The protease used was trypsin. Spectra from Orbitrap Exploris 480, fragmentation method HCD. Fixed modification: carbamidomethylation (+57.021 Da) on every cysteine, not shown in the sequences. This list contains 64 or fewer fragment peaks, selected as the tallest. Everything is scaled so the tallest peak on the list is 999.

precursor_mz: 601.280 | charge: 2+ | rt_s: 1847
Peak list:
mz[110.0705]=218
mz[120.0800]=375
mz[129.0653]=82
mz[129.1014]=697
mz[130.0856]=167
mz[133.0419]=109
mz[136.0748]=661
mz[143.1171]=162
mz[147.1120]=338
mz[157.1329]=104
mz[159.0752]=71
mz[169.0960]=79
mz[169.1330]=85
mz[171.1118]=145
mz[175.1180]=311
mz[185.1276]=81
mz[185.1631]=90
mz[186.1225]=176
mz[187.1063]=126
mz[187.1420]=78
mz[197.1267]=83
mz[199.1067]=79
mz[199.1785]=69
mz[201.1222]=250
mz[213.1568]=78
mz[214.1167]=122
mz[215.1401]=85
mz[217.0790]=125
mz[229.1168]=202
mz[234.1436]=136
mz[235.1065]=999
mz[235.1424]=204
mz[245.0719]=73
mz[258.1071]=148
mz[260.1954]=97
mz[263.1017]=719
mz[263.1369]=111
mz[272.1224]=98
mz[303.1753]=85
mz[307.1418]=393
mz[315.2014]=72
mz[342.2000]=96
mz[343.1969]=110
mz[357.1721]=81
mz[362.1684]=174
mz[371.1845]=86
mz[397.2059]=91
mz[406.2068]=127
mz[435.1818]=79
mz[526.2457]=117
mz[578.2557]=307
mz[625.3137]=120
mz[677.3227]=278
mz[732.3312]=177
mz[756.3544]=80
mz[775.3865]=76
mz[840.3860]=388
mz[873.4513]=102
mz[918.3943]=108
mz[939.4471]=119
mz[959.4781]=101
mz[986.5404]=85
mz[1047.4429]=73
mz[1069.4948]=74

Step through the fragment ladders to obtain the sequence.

The uncharged mass of the precursor at m/z 601.280 (2+) is 1200.545 Da.

For the y series, read from the C-terminus and start from water plus a proton (19.018):
y1 147.1120: +128.0942 = K
y2 307.1418: +160.0298 = C(+57.02)
y3 406.2068: +99.0650 = V
y5 578.2557: +172.0489 = a mass that would fit D + G
y6 677.3227: +99.0670 = V
y7 840.3860: +163.0633 = Y
y8 939.4471: +99.0611 = V
End of the y ladder to MH+: 262.11 = a mass that would fit D + F

b series, reading in from the N-terminus, initial value a proton (1.007):
b2 263.1017: +262.0944 = a mass that would fit D + F, or M + M
b3 362.1684: +99.0667 = V

Combined: [262.0944 Da]VYV[172.0489 Da]VCK. These steps give only the mass of each gap.

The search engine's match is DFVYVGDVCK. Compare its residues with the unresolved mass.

- DF: calculated 262.095, observed 262.0944
- GD: calculated 172.048, observed 172.0489
Peptide mass: 1200.549 Da (calculated).

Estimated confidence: 99%
Fragment ions: y1 +K at 147.1120 | y2 +C at 307.1418 | y3 +V at 406.2068 | y5 +GD at 578.2557 | y6 +V at 677.3227 | y7 +Y at 840.3860 | y8 +V at 939.4471 | b2 +DF at 263.1017 | b3 +V at 362.1684 | y1-18 at 129.1014 | y1-17 at 130.0856 | y9-17 at 1069.4948 | a2 at 235.1065 | VY-28 internal at 235.1424 | VY internal at 263.1369 | VGD internal at 272.1224 | YVGD internal at 435.1818 | imm(F) at 120.0800 | imm(C(cam)) at 133.0419 | imm(Y) at 136.0748